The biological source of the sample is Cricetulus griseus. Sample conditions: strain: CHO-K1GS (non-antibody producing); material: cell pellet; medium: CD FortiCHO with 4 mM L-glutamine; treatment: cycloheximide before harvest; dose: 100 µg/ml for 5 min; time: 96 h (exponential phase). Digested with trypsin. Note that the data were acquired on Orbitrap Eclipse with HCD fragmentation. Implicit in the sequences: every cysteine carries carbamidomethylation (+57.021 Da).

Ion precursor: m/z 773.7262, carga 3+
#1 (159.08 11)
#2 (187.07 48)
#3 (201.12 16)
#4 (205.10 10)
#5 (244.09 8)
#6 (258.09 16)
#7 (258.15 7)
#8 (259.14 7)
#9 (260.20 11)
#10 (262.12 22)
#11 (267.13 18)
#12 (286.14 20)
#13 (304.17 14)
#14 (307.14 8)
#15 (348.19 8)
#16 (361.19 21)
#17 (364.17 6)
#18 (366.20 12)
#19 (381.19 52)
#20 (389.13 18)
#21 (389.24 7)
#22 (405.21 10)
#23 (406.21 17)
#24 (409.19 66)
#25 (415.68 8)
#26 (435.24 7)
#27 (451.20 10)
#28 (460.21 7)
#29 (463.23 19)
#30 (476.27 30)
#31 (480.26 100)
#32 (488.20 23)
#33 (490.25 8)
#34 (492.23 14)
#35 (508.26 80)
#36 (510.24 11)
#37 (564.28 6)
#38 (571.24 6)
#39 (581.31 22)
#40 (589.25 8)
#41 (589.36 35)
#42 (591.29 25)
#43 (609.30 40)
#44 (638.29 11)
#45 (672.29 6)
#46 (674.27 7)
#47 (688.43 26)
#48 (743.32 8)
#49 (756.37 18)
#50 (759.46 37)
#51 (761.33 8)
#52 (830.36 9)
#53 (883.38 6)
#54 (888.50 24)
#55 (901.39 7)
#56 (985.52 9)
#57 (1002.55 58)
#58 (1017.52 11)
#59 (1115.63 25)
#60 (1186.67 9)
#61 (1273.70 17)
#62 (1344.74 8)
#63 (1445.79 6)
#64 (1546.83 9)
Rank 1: GEVPCMVTTASALNEAVLSELK (99%)
Formula: C98H167N25O35S2
Calculated monoisotopic mass: 2318.1498 Da
Share of listed intensity explained: 38%
Bonds covered: 17 of 21
Order taken from the database: G1-E2, P4-M6, L21-K22
Ion assignments: 260.20 y2 +LK, 389.24 y3 +E, 476.27 y4 +S, 589.36 y5 +L, 688.43 y6 +V, 759.46 y7 +A, 888.50 y8 +E, 1002.55 y9 +N, 1115.63 y10 +L, 1186.67 y11 +A, 1273.70 y12 +S, 1344.74 y13 +A, 1445.79 y14 +T, 1546.83 y15 +T, 1017.52 y19 2+, 187.07 b2 +GE, 286.14 b3 +V, 674.27 b6 +PCM, 985.52 y9-NH3, 159.08 a2, 258.15 a3, 389.13 internal PCM, 488.20 internal VPCM, 589.25 internal PCMVT